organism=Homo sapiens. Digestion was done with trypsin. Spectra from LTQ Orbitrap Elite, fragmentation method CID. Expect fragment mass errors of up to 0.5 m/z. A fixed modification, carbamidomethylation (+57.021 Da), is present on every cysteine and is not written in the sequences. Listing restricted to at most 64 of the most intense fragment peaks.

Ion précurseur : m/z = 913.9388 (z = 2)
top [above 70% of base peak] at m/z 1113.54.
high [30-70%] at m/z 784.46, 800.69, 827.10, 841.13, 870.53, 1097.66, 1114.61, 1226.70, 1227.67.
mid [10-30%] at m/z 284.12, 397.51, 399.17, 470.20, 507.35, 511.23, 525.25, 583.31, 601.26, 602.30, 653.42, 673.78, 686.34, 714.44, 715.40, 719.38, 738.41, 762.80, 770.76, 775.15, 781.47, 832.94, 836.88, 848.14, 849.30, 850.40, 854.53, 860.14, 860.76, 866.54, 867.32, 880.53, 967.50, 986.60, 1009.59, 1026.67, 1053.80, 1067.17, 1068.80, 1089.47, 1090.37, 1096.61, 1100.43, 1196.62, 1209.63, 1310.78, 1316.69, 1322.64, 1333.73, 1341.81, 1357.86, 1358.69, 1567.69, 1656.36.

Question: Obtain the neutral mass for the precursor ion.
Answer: Subtract 1.00728 from the m/z and multiply the result by 2: 1825.863 Da.

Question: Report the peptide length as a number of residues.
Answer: The peptide is 15 residues long.

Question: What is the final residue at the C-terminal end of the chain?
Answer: K, that is, lysine.

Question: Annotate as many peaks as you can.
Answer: y(4) at 511.23; y(6) +NL at 738.41; y(7) +Q at 866.54; y(8) +C at 1026.67; y(9) +S at 1113.54; y(10) +L at 1226.70; y(13)^2 +EWM at 836.88; b(3) +PGE at 284.12; b(4) +W at 470.20; b(5) +M at 601.26; b(6) +L at 714.44; b(9) +SCQ at 1089.47; b(11) +NL at 1316.69; b(13) +NH at 1567.69; b(13)^2 at 784.46; b(14)^2 +L at 841.13; y(10)-NH3 at 1209.63; b(5)-H2O at 583.31; a(6) at 686.34; b(5) iso1 at 602.30; y(9) iso1 at 1114.61; y(10) iso1 at 1227.67

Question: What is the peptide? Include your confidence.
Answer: PGEWMLSCQNLNHLK
Confidence in the match: very high

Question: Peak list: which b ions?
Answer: b3, b4, b5, b6, b9, b11, b13 and b14.

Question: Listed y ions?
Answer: y4, y6, y7, y8, y9, y10 and y13.

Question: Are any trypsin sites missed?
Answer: The peptide contains none.

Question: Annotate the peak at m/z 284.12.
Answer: What appears at m/z 284.12 is b(3), namely the first 3 residues (PGE), charge 1+.